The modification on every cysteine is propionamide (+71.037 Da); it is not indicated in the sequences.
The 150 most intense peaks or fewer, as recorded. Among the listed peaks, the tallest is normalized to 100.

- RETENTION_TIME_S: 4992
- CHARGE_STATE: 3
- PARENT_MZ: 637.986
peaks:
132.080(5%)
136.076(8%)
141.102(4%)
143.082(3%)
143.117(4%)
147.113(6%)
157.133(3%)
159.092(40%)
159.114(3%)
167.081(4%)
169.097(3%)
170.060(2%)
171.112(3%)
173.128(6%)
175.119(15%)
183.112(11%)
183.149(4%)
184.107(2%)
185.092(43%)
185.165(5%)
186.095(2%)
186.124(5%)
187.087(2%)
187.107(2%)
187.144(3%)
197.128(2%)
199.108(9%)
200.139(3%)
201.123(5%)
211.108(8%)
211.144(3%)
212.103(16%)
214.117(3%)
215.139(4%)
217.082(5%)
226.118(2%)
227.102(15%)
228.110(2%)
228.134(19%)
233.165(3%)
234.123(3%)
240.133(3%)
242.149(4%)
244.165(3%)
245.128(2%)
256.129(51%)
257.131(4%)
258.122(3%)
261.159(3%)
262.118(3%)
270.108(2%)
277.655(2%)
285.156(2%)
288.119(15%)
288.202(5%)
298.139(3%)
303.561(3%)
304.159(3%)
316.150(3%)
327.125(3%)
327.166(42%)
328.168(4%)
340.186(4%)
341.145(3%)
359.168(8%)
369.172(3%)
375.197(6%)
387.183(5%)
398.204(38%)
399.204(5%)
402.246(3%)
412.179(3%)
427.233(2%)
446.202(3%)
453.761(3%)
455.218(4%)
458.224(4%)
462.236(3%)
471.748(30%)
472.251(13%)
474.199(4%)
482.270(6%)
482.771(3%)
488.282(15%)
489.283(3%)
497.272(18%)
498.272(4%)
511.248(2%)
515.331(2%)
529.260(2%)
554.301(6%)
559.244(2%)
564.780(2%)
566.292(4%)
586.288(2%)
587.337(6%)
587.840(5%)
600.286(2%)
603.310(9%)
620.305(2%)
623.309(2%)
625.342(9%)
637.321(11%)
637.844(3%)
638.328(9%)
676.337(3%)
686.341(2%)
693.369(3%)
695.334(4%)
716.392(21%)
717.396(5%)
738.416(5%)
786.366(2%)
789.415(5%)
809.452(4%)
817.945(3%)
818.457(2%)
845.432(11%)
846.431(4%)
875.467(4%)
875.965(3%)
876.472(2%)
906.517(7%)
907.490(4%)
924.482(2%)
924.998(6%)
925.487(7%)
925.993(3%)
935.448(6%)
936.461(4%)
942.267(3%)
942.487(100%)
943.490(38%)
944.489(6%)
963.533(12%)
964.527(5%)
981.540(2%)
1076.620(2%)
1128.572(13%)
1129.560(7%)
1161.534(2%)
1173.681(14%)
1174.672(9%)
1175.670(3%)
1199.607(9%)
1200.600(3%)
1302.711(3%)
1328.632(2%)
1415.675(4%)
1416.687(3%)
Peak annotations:
143.082  internal-AA
143.117  internal-AV-CO
159.092  Imm-W
159.114  internal-VS-CO
167.081  b2-H2O+
169.097  internal-VS-H2O
171.112  internal-AV
175.119  y1+
185.092  b2+
186.095  b2+ 13C
187.107  internal-VS
199.108  internal-PE-CO
214.117  internal-AAA
217.082  internal-SE
227.102  internal-PE
228.134  a3+
242.149  internal-AAV
256.129  b3+
257.131  b3+ 13C
258.122  internal-AW
270.108  internal-SEA-H2O
285.156  internal-AAAA
288.119  internal-SEA
298.139  internal-VSE-H2O
304.159  y2+
316.150  internal-VSE
327.166  b4+
328.168  b4+ 13C
340.186  internal-PEL
375.197  y3+
398.204  b5+
399.204  b5+ 13C
471.748  y8++
472.251  y8++ 13C
474.199  internal-SEAW
488.282  y4+
489.283  y4+ 13C
497.272  b6+
498.272  b6+ 13C
566.292  b7-H2O+
586.288  y5-NH3+
603.310  y5+
695.334  b8-H2O+
716.392  y6+
717.396  y6+ 13C
845.432  y7+
846.431  y7+ 13C
924.482  y8-H2O+
942.487  y8+
943.490  y8+ 13C
944.489  y8+ 13C2
1128.572  y9+
1199.607  y10+
1415.675  y12+
1416.687  y12+ 13C
Suggested sequence: [+42.0106]-AAAAAVSEAWPELDLAER
Certainty: secure, 99%
Modifications: acetylation on the N-terminus; Bond coverage: 15 of 17; Organism: Bos taurus; Order not fixed by the main ion series: A1-A2, S7-E8
Further peaks fit a co-eluting peptide: LNPNFLVDFGKEPLGPALAHELR (4+, m/z 637.60): y2+ 288.202, y4+ 554.301, y5+ 625.342, y8+ 906.517, y9+ 963.533, y10+ 1076.620, y11+ 1173.681, y12+ 1302.711

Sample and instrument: The sample under study is from Bos taurus. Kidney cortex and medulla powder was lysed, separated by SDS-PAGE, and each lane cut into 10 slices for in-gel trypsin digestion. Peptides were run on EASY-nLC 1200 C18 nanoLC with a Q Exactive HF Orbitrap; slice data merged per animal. Conditions of this sample: strain: German Holstein; material: kidney cortex and medulla; medium: total mixed ration, 15% crude protein. Protease for the digest: trypsin. The data come from Q Exactive HF.